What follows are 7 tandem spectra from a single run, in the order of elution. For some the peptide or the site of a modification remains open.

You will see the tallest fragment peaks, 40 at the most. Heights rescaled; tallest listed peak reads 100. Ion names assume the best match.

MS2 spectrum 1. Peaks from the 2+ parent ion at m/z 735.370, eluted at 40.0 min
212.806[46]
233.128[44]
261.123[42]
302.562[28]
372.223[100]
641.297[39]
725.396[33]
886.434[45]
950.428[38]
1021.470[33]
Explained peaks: y3 at 372.22; y7 at 725.40
Best match: MPLQM(+15.99)QGPQAPQK
Est. probability: 45%
Competing matches: M(+15.99)PLQMQGPQAPQK (15%)
Localization is not certain.

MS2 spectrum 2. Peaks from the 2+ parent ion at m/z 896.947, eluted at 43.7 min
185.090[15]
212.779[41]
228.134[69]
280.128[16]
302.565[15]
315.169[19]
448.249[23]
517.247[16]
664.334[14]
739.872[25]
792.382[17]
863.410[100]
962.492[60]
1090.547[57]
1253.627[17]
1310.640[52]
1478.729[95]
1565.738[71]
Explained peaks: internal SP at 185.09; b2 at 228.13; b3 at 315.17; y4 at 448.25; y6 at 664.33; y14^2 at 739.87; y7 at 792.38; y8 at 863.41; y9 at 962.49; y10 at 1090.55; y11 at 1253.63; y12 at 1310.64; y14 at 1478.73; y15 at 1565.74
Best match: VQSPAGYQVAQTDATTR
Est. probability: 99%

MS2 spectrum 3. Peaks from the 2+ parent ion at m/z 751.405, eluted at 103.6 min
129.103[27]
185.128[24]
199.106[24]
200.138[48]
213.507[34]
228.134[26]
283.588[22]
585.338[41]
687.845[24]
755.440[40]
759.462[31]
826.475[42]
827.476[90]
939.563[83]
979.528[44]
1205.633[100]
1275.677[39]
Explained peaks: a2 at 200.14; b2 at 228.13; y5 at 585.34; y7 at 755.44; y8 at 826.48; y9 at 939.56
Best match: NLDGYLAGIPAELR
Est. probability: 90%

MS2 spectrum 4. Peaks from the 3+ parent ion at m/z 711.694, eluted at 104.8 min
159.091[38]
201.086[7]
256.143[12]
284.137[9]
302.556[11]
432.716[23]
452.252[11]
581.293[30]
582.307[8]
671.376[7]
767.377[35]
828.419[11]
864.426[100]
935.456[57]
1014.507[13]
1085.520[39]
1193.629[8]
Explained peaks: immonium W at 159.09; internal AE at 201.09; internal PW-28 at 256.14; internal PW at 284.14; y7^2 at 432.72; y4 at 452.25; y5 at 581.29; y6 at 767.38; b7 at 828.42; y7 at 864.43; y8 at 935.46; b9 at 1014.51; b10 at 1085.52
Best match: AKELWAEADAIAPWEGTFK
Est. probability: 90%

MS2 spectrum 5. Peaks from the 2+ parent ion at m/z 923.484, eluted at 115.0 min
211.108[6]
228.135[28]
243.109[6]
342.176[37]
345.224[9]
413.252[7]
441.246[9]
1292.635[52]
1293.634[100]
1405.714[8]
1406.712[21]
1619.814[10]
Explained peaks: b2-17 at 211.11; b2 at 228.14; internal QN at 243.11; b3 at 342.18; y3 at 345.22; a4 at 413.25; b4 at 441.25; y12 at 1292.64; y13 at 1405.71
Best match: VQNVLPSMEAAFVDIGR
Est. probability: 90%

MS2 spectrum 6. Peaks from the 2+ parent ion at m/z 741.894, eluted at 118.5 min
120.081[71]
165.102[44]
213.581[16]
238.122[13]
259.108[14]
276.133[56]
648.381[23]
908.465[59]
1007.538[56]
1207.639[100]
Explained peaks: immonium F at 120.08; b2-17 at 259.11; b2 at 276.13; y6 at 648.38; y8 at 908.47; y9 at 1007.54; y11 at 1207.64
Best match: FQSLVEMGLGFVR
Est. probability: 90%

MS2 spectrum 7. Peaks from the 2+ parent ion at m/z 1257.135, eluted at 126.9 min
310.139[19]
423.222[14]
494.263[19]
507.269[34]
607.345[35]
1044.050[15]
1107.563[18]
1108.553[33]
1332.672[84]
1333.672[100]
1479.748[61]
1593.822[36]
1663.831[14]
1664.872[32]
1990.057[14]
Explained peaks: internal PPD at 310.14; internal PPDI at 423.22; internal PPDIA at 494.26; y4 at 507.27; internal PPDIAI at 607.35; y10 at 1107.56; y12 at 1332.67; y12 isotope at 1333.67; y13 at 1479.75
Best match: AQGGNPPDIAIFPQPGLFADFANR
Est. probability: 60%

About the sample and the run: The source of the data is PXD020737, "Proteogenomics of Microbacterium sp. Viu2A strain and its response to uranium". Derived from Microbacterium sp. Conditions of this sample: strain: Viu2A. Enzymatic digestion was performed using trypsin. These spectra were measured on Q Exactive HF.